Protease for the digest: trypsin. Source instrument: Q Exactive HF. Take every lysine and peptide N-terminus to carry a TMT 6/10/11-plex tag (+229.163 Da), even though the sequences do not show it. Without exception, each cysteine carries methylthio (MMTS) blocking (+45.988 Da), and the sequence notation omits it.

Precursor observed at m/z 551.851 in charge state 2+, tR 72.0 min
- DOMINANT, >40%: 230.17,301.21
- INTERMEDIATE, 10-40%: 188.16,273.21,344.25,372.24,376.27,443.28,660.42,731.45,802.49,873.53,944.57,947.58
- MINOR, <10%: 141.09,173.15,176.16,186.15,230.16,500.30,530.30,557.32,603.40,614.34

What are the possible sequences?
AAAGGGLK [85%] or AAAGGGIK [15%]

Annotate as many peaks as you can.
230.17: whole tag; 273.21: a1; 301.21: b1; 344.25: a2; 372.24: b2; 376.27: y1; 443.28: b3; 500.30: b4; 557.32: b5; 603.40: y4; 614.34: b6; 660.42: y5; 731.45: y6; 802.49: y7

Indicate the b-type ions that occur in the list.
b1, b2, b3, b4, b5 and b6.

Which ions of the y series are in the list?
y1, y4, y5, y6 and y7.

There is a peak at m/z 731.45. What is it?
m/z 731.45 is due to y6, that is, the last 6 residues (AGGGLK), charge 1+.